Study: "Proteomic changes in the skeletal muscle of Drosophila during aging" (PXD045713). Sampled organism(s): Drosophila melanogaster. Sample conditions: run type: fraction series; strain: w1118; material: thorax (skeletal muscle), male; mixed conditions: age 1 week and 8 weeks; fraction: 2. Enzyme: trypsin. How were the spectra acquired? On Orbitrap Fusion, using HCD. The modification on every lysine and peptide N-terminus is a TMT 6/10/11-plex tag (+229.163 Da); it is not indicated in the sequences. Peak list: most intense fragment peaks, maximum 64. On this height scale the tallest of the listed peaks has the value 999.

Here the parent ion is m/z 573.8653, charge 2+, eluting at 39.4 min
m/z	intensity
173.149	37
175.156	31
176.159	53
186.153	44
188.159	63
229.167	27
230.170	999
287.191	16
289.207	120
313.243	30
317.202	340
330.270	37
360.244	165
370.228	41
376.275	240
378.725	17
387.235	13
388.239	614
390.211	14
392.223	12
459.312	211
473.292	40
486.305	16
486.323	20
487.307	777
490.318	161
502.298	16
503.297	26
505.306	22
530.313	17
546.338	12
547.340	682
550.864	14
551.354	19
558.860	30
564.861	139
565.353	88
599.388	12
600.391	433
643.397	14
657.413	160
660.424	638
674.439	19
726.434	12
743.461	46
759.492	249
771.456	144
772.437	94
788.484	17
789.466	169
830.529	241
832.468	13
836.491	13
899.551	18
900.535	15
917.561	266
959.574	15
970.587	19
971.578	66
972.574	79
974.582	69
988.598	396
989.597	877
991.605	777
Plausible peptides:
1) SAVLGNK | confident, 99%
Modified residues: only the fixed ones | Intensity explained: 65% | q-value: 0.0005 | Measured neutral mass: 1145.716 Da
Ions assigned:
ion	m/z
cleaved tag	230.17
a1	289.21
b1	317.20
a2	360.24
b2-H2O	370.23
y1	376.28
b2	388.24
a3	459.31
y2-NH3	473.29
b3	487.31
y2	490.32
y3-NH3	530.31
y3	547.34
precursor-H2O²⁺	564.86
precursor-NH3²⁺	565.35
b4	600.39
y4-NH3	643.40
b5	657.41
y4	660.42
a6	743.46
y5	759.49
b6	771.46
y6	830.53